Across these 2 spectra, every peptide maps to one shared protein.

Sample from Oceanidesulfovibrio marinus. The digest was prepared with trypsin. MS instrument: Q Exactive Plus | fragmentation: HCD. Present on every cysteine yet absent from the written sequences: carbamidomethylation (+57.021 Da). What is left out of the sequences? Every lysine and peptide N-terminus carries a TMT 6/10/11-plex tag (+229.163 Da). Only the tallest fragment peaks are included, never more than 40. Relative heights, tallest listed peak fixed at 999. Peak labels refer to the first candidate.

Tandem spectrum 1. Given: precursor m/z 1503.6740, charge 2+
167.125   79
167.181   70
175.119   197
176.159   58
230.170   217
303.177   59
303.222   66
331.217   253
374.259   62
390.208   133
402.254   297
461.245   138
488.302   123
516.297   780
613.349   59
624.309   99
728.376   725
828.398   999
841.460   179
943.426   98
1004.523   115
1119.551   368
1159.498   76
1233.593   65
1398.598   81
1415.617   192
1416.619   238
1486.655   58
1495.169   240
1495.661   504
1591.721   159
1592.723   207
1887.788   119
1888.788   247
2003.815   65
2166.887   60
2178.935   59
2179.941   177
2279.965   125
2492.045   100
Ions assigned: 175.119 [y1+ +R]; 303.177 [y2+ +Q]; 390.208 [y3+ +S]; 461.245 [y4+ +A]; 624.309 [y5+ +Y]; 828.398 [y7+ +GF]; 943.426 [y8+ +D]; 1159.498 [y10+ +SE]; 1415.617 [y12+ +QQ]; 1887.788 [y16+]; 331.217 [b1+ +T]; 402.254 [b2+ +A]; 516.297 [b3+ +N]; 613.349 [b4+ +P]; 728.376 [b5+ +D]; 841.460 [b6+ +L]; 1004.523 [b7+ +Y]; 1119.551 [b8+ +D]; 1233.593 [b9+ +N]; 1591.721 [b12+ +GWD]; 2178.935 [b17+]; 1398.598 [y12-NH3+]; 303.222 [a1+]; 374.259 [a2+]; 488.302 [a3+]; 230.170 [intact tag]; 1416.619 [y12+ iso1]; 1592.723 [b12+ iso1]; 1888.788 [y16+ iso1]
Best candidate: TANPDLYDNGWDQQSEDGFYASQR (0.99)

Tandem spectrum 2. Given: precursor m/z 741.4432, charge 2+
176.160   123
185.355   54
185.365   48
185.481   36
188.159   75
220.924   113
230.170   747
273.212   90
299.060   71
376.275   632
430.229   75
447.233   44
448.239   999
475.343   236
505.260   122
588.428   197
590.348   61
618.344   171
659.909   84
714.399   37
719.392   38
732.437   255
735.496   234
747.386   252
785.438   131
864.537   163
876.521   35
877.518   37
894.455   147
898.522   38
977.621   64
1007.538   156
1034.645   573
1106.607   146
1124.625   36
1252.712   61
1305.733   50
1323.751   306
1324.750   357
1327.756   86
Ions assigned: 376.275 [y1+ +K]; 475.343 [y2+ +V]; 588.428 [y3+ +L]; 735.496 [y4+ +F]; 864.537 [y5+ +E]; 977.621 [y6+ +L]; 1034.645 [y7+ +G]; 448.239 [b1+ +W[Dioxidation]]; 505.260 [b2+ +G]; 618.344 [b3+ +L]; 747.386 [b4+ +E]; 894.455 [b5+ +F]; 1007.538 [b6+ +L]; 1106.607 [b7+ +V]; 590.348 [a3+]; 719.392 [a4+]; 732.437 [p-H2O++]; 230.170 [intact tag]
Best candidate: W[Dioxidation]GLEFLVK (0.90)

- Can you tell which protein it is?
  Outer membrane homotrimeric porin (DQK91_00960, A0A6P1ZL49).

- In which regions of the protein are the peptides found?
  TANPDLYDNGWDQQSEDGFYASQR (39-62), WGLEFLVK (389-396).

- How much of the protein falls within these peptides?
  32 of 534 amino acid residues (6%).